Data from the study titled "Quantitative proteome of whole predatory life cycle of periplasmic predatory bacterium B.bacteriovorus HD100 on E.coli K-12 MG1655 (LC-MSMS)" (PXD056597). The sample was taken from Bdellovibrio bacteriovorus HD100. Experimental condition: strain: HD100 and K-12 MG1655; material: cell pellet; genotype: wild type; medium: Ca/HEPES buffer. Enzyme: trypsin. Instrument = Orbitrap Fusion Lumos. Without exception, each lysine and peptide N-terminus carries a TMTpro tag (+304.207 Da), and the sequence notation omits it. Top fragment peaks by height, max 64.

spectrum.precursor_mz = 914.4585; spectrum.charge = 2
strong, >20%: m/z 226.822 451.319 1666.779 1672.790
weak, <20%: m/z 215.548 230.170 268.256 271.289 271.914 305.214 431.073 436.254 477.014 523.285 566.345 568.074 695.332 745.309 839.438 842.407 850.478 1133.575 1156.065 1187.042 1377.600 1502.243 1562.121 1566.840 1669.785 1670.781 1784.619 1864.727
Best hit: MSGDFFGSEDK (99%)
Elemental formula: C68[13C]14H124N14[15N]4O26S; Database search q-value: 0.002; Protein match: Signal peptide peptidase (sppA, Q6MP04)
Explained peaks: 305.214 [cleaved tag]; 436.254 [b1]; 451.319 [y1]; 523.285 [b2]; 566.345 [y2]; 695.332 [b4]; 839.438 [y5]; 842.407 [b5]; 1133.575 [y7]; 1377.600 [b10]